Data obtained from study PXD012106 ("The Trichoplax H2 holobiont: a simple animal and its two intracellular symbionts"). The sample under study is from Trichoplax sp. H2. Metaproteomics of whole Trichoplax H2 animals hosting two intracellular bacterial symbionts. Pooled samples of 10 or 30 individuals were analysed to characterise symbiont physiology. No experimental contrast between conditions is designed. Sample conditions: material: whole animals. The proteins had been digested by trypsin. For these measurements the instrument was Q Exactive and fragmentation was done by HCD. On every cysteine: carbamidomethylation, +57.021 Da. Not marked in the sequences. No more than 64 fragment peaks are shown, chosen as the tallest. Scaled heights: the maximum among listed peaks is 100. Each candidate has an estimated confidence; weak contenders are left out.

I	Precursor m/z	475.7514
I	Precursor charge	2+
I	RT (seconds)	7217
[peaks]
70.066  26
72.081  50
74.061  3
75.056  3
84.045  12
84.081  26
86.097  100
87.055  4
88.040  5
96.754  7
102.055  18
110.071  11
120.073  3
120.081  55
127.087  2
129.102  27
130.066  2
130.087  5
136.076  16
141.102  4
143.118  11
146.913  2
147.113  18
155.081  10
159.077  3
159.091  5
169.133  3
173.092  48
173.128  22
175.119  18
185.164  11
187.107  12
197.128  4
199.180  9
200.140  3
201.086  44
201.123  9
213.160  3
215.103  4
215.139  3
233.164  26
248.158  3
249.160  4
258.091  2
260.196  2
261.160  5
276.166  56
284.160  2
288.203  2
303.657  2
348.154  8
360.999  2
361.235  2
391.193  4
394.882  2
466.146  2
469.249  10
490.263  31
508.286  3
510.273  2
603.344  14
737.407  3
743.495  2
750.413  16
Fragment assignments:
imm V: 72.081
imm T: 74.061
imm E-H2O: 84.045
imm L/I: 86.097
imm D: 88.040
imm E: 102.055
imm F: 120.081
a2+: 173.092
y1+: 175.119
int IV-CO: 185.164
int VD-CO: 187.107
b2+: 201.086
int IV: 213.160
int VD: 215.103
int FI-CO: 233.164
int FI: 261.160
y2+: 276.166
b3+: 348.154
y3+: 391.193
y4+: 490.263
y5+: 603.344
y6+: 750.413
Peptide matches: {"AEFIVDTR": "high, 99%"}
Modified residues: none | Chemical formula: C42H67N11O14 | Monoisotopic mass: 949.4869 Da | Mass error: +1.4 ppm | Explained intensity: 65% | Bond coverage: 6 of 7 | Precursor neutral mass: 949.488 Da | Residues whose order the peaks leave open: A1-E2